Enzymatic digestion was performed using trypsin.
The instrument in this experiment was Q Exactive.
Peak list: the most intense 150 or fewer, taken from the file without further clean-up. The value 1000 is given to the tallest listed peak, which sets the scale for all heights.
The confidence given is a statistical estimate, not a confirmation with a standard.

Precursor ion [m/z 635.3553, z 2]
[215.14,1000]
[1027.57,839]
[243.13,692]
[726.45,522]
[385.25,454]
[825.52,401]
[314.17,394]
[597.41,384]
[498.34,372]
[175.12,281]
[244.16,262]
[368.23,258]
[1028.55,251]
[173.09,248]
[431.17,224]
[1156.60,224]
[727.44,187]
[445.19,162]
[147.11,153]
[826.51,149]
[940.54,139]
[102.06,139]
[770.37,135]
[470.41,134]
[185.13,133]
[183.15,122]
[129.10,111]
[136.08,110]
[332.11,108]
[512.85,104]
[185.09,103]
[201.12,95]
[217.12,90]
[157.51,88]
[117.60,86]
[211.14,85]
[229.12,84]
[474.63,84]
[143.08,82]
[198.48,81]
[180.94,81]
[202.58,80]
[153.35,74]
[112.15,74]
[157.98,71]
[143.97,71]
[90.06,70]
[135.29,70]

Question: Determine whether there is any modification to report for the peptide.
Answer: No modification to report.

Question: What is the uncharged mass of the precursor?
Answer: Mass (neutral) 1268.696 Da, computed as (m/z − 1.00728) × 2.

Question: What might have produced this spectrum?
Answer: IESDVEVIPIR
Confidence in the match: firm
Competing matches: none found

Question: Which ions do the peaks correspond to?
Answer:
ion	m/z
y1+	175.12
y3+	385.25
y4+	498.34
y5+	597.41
y6+	726.45
y7+	825.52
y8+	940.54
y9+	1027.57
y10+	1156.60
b2+	243.13
b4+	445.19
y3-NH3+	368.23
a2+	215.14
internal IP-CO	183.15
internal VE-CO	201.12
internal IP	211.14
internal VE	229.12
internal ESD	332.11
internal ESDV	431.17
imm(E)	102.06
y6+ M+1	727.44

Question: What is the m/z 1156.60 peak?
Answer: The identity of the m/z 1156.60 peak is y10+: the last 10 residues (ESDVEVIPIR), charge 1+.

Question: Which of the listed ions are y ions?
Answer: y1, y3, y4, y5, y6, y7, y8, y9 and y10.

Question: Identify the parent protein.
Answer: Alcohol dehydrogenase, NADP-dependent (adhC, A0A0K2GIJ3), residues 311 to 321.

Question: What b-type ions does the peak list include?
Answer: b2 and b4.